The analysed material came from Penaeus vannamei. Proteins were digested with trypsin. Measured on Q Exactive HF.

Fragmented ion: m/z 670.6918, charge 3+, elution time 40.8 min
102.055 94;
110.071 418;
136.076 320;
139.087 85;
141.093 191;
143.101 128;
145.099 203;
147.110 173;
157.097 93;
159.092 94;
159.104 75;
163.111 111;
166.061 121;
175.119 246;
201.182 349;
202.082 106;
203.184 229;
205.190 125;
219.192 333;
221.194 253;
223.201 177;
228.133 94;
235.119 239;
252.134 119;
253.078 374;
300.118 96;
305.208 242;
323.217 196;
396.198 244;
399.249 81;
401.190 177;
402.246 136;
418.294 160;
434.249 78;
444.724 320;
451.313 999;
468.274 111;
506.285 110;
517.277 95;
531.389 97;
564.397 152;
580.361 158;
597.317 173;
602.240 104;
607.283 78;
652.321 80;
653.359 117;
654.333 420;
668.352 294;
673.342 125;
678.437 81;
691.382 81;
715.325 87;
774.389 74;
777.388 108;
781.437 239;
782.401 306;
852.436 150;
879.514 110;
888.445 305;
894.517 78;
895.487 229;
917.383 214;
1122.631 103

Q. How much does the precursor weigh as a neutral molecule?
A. 2009.054 Da, obtained as 3 × (m/z − 1.00728).

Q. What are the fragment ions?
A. 102.06 [imm E], 110.07 [imm H], 136.08 [imm Y], 175.12 [y1], 396.20 [y6++], 402.25 [y3], 444.72 [y7++], 468.27 [b1], 517.28 [y4], 597.32 [b2], 654.33 [y5], 668.35 [b3], 781.44 [b4], 888.45 [y7], 894.52 [b5], 1122.63 [b7]

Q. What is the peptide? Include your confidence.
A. (+304.21)-YEAILLDPHHDNIR
Posterior probability: 0.99
Lower-ranked matches: none in contention

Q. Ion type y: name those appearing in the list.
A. y1, y3, y4, y5, y6 and y7.

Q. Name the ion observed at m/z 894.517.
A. m/z 894.517 is labelled b5, which refers to the first 5 residues (YEAIL), charge 1+.

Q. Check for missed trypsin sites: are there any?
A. Zero missed sites.

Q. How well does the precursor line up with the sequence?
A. Error -5.0 ppm vs. calculated m/z 670.6952.